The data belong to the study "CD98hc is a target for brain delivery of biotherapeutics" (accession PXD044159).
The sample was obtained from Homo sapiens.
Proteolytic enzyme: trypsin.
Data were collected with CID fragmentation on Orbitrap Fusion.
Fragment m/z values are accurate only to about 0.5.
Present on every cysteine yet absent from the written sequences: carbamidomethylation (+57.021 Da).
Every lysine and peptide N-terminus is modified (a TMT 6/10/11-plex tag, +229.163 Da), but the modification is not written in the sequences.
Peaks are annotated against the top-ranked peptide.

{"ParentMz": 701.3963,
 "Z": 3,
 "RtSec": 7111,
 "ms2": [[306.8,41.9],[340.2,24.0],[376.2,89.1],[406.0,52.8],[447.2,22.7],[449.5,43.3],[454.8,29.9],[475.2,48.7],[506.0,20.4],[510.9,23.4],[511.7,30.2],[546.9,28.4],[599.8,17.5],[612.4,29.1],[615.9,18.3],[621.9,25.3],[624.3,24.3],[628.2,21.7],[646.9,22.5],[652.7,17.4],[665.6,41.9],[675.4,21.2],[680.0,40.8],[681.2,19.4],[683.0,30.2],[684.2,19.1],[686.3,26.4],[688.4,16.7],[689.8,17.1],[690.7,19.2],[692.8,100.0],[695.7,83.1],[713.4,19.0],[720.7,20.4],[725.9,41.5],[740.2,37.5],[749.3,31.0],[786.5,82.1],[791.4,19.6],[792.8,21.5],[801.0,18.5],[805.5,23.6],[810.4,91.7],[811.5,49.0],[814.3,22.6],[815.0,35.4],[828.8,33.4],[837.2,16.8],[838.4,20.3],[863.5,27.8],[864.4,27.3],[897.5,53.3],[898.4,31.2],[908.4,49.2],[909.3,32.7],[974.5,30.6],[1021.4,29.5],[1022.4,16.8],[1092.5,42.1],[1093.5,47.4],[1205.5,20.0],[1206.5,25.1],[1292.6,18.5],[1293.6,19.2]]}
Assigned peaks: 306.8 y3²⁺; 376.2 y1; 454.8 b5²⁺; 475.2 y2; 506.0 y7²⁺; 546.9 b7²⁺; 612.4 y3; 624.3 y10-H2O²⁺; 646.9 b9²⁺; 686.3 b10-H2O²⁺; 713.4 y4; 805.5 b12-H2O²⁺; 810.4 y5; 811.5 y5+i; 814.3 b12²⁺; 837.2 b4; 897.5 y6; 898.4 y6+i; 908.4 b5; 909.3 b5+i; 1021.4 b6; 1022.4 b6+i; 1092.5 b7; 1205.5 b8; 1292.6 b9
Call: WYEEALAISPTHVK (near certain, 99%)
PTMs: only the fixed ones
Monoisotopic mass: 2101.1614 Da
Precursor error: +2.7 ppm
Explained intensity: 41%
Bonds covered: 10 of 13
Protein: Tetratricopeptide repeat protein 7B (TTC7B, Q86TV6)
Position in protein: 752-765
Taxon: Homo sapiens
Measured neutral mass: 2101.167 Da
Order not shown by the fragments: W1-E4